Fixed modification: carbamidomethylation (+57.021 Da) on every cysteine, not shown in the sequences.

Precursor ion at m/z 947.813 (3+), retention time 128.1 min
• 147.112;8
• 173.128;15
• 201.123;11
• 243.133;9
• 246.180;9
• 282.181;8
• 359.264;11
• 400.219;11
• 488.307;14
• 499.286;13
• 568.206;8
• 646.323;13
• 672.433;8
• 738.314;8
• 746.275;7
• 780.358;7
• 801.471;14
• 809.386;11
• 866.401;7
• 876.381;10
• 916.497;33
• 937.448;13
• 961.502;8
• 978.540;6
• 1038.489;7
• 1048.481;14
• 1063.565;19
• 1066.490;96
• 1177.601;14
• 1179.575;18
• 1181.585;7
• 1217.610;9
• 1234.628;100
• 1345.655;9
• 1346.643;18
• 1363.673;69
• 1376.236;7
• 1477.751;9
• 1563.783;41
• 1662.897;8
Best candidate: LSQAVM(+15.99)YGAEIVSIEGNFDEALEIVK (confident)
PTMs: oxidation on M6; Calculated mass: 2840.4154 Da; Backbone bonds with an ion: 21 of 25; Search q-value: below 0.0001
Fragment assignments: 147.112 (y(1)) | 246.180 (y(2)) | 359.264 (y(3)) | 488.307 (y(4)) | 672.433 (y(6)) | 801.471 (y(7)) | 916.497 (y(8)) | 1063.565 (y(9)) | 1177.601 (y(10)) | 1234.628 (y(11)) | 1363.673 (y(12)) | 1563.783 (y(14)) | 201.123 (b(2)) | 400.219 (b(4)) | 499.286 (b(5)) | 646.323 (b(6)) | 809.386 (b(7)) | 866.401 (b(8)) | 937.448 (b(9)) | 1066.490 (b(10)) | 1179.575 (b(11)) | 1217.610 (y(11)-NH3) | 1345.655 (y(12)-H2O) | 1346.643 (y(12)-NH3) | 1048.481 (b(10)-H2O) | 173.128 (a(2)) | 1038.489 (a(10)) | 243.133 (int EI)

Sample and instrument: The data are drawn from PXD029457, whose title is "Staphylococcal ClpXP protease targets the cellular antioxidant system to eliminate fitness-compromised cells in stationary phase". The sample is from Staphylococcus aureus. Proteins were proteolysed with trypsin. The experiment used Orbitrap Fusion Lumos as its mass spectrometer.